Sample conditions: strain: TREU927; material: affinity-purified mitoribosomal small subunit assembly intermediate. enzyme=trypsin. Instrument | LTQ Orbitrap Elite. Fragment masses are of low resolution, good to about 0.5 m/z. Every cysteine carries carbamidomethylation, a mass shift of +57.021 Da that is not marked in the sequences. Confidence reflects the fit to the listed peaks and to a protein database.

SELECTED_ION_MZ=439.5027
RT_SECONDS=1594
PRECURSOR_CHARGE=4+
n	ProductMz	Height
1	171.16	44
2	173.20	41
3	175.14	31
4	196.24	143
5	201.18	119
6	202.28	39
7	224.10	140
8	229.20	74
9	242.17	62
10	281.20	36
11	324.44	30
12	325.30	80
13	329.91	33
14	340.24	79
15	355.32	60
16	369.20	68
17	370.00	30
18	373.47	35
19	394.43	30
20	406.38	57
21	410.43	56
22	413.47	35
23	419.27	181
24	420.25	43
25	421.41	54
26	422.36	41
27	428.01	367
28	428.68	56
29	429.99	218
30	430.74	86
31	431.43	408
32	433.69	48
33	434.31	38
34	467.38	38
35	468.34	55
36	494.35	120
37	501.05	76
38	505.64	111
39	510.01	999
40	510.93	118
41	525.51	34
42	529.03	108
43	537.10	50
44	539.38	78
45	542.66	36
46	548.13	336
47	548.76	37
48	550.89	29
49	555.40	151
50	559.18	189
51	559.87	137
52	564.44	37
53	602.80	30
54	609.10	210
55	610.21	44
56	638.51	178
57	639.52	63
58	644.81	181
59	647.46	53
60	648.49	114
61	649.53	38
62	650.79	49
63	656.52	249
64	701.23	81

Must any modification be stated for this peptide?
No reportable modification.

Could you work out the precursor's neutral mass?
By the relation M = (m/z − 1.00728) × 4, M is 1753.982 Da.

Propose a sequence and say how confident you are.
- IGALLAVVPHHNISADK | 0.99

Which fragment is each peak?
510.01 -> y9^2; 548.13 -> y16^3; 429.99 -> y12^3; 609.10 -> y11^2; 559.18 -> y10^2; 644.81 -> y12^2; 638.51 -> b7; 224.10 -> b3-H2O; 505.64 -> y14^3; 529.03 -> y15^3; 701.23 -> y13^2; 539.38 -> b6; 639.52 -> b7 M+1; 242.17 -> b3; 355.32 -> b4; 468.34 -> b5; 647.46 -> y6; 171.16 -> b2

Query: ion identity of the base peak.
The peak at m/z 510.01 belongs to y9^2, i.e. the last 9 residues (PHHNISADK), charge 2+.

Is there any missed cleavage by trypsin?
Zero.